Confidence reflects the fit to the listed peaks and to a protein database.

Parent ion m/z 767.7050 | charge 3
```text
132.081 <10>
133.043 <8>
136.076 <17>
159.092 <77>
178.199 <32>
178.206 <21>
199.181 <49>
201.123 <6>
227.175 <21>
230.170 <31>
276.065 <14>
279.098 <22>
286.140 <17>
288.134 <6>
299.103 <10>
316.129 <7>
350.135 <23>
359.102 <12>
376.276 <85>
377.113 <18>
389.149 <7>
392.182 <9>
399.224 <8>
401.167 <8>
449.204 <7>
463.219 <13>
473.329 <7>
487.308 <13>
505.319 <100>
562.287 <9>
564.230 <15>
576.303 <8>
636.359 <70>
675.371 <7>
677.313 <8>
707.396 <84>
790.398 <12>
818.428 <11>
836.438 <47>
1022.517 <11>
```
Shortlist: {"LIYDAVDIC(+57.02)DTWEAMEK(+229.16)": "very high, 99%"}
Formula: C99[13C]4H158N21[15N]O33S2
Mass error: +1.0 ppm
Intensity explained: 88%
Bond coverage: 11 of 16
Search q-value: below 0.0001
Protein: Estradiol 17 beta-dehydrogenase 5 (Akr1c6, P70694)
Location: 137-153
Neutral mass: 2300.093 Da
Explained peaks: 133.043: C(cam) immonium; 136.076: Y immonium; 159.092: W immonium; 199.181: a2; 227.175: b2; 230.170: tag ion; 276.065: internal-C(+57.02)D; 279.098: internal-YD; 286.140: internal-DAV; 288.134: internal-TW; 316.129: internal-WE; 350.135: internal-YDA; 359.102: internal-C(+57.02)DT-H2O; 376.276: y1; 377.113: internal-C(+57.02)DT; 389.149: internal-DIC(+57.02); 392.182: internal-IYD; 399.224: internal-AVDI; 401.167: internal-DAVD; 449.204: internal-YDAV; 463.219: internal-IYDA; 487.308: y2-H2O; 505.319: y2; 562.287: y7²⁺; 576.303: b5; 636.359: y3; 675.371: b6; 707.396: y4; 790.398: b7; 818.428: y5-H2O; 836.438: y5; 1022.517: y6

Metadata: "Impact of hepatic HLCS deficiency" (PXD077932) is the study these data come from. Source species: Mus musculus. The sample: run type: fraction series; material: liver; genotype: Hlcs floxed; time: 24 h fasted; tmt mix: eGFP-injected control and iCre-injected Hlcs liver knockout; fraction: 16. The proteins were cleaved with trypsin. Instrument: Orbitrap Fusion Lumos, HCD.